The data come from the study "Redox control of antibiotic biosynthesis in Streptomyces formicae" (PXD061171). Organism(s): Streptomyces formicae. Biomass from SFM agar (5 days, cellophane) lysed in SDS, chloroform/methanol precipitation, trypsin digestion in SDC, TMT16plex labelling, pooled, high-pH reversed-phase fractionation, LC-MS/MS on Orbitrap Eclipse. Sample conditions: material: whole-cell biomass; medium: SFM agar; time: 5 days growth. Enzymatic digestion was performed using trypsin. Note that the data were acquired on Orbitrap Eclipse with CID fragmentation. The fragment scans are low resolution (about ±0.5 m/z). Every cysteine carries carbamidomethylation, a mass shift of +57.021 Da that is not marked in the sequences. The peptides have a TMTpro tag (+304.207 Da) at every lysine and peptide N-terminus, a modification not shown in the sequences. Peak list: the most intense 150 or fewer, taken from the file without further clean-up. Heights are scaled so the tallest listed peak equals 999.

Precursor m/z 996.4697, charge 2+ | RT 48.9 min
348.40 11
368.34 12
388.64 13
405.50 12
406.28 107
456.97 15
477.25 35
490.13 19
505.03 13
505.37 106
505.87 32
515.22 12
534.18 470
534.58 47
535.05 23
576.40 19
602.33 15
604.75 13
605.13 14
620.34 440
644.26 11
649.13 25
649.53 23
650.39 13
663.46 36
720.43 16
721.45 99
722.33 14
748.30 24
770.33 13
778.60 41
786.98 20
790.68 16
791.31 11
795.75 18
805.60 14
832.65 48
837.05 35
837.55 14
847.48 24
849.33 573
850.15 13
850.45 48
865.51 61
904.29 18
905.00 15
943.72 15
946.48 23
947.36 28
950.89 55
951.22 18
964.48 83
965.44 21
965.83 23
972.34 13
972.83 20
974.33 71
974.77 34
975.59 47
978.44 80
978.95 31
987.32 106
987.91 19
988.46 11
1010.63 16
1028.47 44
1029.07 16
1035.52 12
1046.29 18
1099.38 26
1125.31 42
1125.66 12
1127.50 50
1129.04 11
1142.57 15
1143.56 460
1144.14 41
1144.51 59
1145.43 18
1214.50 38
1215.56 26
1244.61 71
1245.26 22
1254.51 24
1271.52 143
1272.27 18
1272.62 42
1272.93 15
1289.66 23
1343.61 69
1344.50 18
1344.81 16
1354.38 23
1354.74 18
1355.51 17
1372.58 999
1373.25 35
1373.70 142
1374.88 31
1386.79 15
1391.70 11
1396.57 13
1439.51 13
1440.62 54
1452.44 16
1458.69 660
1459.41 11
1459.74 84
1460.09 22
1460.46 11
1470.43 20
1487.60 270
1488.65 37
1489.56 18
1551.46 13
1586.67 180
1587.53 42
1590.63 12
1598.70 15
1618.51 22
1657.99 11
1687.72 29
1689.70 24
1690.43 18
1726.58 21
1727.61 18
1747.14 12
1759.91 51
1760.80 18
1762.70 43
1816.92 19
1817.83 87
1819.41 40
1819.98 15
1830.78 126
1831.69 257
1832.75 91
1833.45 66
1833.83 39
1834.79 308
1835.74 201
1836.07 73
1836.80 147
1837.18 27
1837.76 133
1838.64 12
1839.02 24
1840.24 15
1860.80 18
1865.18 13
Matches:
1. TVDTGSYDTVDCAGAR 0.99
Modified residues: only the fixed ones; Elemental formula: C75[13C]7H131N21[15N]2O32S; Matched intensity: 58%; Backbone bonds with an ion: 13 of 15; Source protein: Putative oxidoreductase (Putative secreted protein) (KY5_7082, A0A291QJV4); Residues the ladder does not order: C12-A13, G14-A15
Ions assigned:
406.28: b1
477.25: a2
505.37: b2
534.18: y5
620.34: b3
649.13: y6
721.45: b4
722.33: b4 isotope
748.30: y7
847.48: b6-H2O
849.33: y8
850.15: y8 isotope
865.51: b6
946.48: y9-H2O
947.36: y9-NH3
964.48: y9
965.44: y9 isotope
987.32: p-H2O^2
1028.47: b7
1127.50: y10
1143.56: b8
1214.50: y11
1215.56: y11 isotope
1244.61: b9
1254.51: y12-NH3
1271.52: y12
1343.61: b10
1344.50: b10 isotope
1372.58: y13
1440.62: b11-H2O
1458.69: b11
1487.60: y14
1488.65: y14 isotope
1586.67: y15
1587.53: y15 isotope
1689.70: b13
1817.83: b15